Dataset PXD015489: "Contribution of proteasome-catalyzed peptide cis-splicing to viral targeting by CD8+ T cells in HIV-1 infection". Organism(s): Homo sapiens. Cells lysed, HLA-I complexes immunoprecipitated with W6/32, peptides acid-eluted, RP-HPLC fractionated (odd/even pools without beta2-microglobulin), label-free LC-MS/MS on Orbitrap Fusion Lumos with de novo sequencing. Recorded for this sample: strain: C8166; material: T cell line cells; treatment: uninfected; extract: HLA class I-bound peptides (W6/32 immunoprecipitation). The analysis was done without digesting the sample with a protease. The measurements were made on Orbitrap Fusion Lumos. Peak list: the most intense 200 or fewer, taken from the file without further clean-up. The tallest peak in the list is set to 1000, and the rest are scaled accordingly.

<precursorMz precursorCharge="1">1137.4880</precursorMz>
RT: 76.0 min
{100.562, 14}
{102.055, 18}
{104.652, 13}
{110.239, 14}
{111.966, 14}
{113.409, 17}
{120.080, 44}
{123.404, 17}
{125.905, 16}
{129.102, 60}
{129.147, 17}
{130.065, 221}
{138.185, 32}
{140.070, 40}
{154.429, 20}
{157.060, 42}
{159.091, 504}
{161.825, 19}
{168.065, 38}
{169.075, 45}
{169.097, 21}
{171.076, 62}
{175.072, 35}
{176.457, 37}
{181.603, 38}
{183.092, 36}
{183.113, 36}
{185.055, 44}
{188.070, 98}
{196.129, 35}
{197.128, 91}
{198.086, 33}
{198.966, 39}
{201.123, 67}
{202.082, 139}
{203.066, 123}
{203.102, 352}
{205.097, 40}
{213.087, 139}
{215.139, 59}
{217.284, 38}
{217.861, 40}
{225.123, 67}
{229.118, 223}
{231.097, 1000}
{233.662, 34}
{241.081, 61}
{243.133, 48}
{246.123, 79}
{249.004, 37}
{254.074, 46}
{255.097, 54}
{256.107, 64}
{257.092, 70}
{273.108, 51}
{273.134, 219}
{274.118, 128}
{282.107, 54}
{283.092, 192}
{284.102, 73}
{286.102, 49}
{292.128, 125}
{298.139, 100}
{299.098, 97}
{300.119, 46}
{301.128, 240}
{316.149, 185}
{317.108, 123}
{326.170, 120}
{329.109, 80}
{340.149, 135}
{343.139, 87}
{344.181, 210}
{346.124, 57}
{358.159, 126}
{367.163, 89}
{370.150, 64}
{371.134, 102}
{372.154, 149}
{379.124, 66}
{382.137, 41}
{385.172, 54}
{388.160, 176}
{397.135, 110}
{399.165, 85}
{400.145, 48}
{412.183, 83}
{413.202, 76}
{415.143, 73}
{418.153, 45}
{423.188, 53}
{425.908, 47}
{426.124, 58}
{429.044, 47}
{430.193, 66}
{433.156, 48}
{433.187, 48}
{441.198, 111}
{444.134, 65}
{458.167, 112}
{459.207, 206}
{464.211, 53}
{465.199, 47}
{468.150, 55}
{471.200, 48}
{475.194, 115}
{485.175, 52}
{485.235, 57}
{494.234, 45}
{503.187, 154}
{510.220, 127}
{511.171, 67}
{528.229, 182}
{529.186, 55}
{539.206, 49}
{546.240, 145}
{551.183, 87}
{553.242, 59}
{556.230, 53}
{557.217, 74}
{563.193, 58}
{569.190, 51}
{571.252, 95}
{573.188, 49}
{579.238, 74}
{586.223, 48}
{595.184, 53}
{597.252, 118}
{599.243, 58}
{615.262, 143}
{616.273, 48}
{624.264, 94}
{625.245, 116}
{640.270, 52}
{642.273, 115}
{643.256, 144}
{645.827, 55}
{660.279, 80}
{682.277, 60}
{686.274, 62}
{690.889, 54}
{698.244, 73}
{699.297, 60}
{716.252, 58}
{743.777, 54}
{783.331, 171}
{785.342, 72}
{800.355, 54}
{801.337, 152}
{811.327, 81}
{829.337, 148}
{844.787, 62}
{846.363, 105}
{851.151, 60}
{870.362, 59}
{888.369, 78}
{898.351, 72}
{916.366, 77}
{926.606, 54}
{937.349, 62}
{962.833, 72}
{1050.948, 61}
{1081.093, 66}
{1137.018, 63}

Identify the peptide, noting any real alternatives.
TELDSNWSW, probability 99%

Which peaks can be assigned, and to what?
- 102.055: immonium E
- 159.091: immonium W
- 203.102: a2
- 205.097: y1
- 231.097: b2
- 274.118: y2-H2O
- 292.128: y2
- 298.139: internal-LDS-H2O
- 299.098: internal-DSN-H2O
- 316.149: internal-LDS
- 317.108: internal-DSN
- 340.149: internal-ELD-H2O
- 344.181: b3
- 358.159: internal-ELD
- 370.150: internal-SNW-H2O
- 388.160: internal-SNW
- 430.193: internal-LDSN
- 441.198: b4-H2O
- 459.207: b4
- 475.194: internal-SNWS
- 503.187: internal-DSNW
- 528.229: b5-H2O
- 546.240: b5
- 642.273: b6-H2O
- 643.256: b6-NH3
- 660.279: b6
- 829.337: b7-NH3
- 846.363: b7
- 916.366: b8-NH3